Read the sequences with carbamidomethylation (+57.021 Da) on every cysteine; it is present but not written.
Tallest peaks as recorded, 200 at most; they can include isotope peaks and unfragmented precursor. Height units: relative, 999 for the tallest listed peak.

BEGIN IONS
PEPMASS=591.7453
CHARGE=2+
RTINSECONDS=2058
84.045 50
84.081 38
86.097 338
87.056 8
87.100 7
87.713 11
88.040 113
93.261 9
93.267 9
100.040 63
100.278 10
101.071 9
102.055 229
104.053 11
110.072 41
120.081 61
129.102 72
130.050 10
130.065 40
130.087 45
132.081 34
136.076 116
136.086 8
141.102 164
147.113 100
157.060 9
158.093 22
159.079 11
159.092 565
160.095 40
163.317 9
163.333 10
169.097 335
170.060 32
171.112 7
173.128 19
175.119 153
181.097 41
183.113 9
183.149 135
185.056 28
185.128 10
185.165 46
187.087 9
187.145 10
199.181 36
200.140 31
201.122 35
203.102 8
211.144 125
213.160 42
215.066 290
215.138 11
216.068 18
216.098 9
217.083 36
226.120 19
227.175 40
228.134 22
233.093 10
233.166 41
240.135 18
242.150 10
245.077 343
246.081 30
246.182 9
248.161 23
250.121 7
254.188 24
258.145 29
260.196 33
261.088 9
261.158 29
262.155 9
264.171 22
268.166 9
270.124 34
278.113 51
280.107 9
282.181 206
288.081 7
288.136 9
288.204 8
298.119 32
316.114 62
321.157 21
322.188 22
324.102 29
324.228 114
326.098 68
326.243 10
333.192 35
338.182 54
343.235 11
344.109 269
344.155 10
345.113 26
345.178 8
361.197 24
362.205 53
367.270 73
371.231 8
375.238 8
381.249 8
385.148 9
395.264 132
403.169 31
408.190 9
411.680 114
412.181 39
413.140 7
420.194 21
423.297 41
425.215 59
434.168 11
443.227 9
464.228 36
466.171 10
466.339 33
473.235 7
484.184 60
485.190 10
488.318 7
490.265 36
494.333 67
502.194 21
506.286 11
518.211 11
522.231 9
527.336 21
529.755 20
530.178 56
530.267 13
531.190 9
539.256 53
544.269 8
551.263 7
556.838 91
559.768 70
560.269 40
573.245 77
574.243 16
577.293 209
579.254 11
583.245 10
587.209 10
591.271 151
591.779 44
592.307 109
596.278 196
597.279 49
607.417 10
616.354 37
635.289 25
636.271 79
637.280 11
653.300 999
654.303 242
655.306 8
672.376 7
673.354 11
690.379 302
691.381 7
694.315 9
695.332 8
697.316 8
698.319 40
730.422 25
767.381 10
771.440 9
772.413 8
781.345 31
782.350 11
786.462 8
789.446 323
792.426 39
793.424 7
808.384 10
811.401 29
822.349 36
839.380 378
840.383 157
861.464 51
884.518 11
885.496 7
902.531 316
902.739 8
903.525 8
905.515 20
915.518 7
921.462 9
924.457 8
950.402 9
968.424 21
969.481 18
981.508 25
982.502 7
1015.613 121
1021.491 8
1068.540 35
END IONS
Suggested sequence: [Acetyl]-GDEWGGNSYR, 99%
Modified residues: acetylation on the N-terminus | Chemical formula: C50H67N15O19 | Bonds covered: 9 of 9 | Order taken from the database: none
Peak identities: 84.045 = imm(E-H2O), 87.056 = imm(N), 88.040 = imm(D), 100.040 = b1, 102.055 = imm(E), 136.076 = imm(Y), 158.093 = y1-NH3, 159.092 = imm(W), 160.095 = imm(W) M+1, 175.119 = y1, 215.066 = b2, 216.068 = b2 M+1, 316.114 = a3, 321.157 = y2-NH3, 326.098 = b3-H2O, 338.182 = y2, 344.109 = b3, 345.113 = b3 M+1, 408.190 = y3-NH3, 411.680 = y7-NH3++, 412.181 = y7-NH3++ M+1, 420.194 = y7++, 425.215 = y3, 522.231 = y4-NH3, 539.256 = y4, 579.254 = y5-NH3, 587.209 = b5, 596.278 = y5, 597.279 = y5 M+1, 635.289 = y6-H2O, 636.271 = y6-NH3, 637.280 = y6-NH3 M+1, 653.300 = y6, 654.303 = y6 M+1, 655.306 = y6 M+2, 822.349 = y7-NH3, 839.380 = y7, 840.383 = y7 M+1, 968.424 = y8

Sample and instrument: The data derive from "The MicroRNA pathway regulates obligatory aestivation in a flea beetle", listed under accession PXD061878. Sampled organism(s): Psylliodes chrysocephalus. Conditions of this sample: material: whole body, adult females (pool of 4). Proteolysis: trypsin. Instrument = Q Exactive; fragmentation = HCD.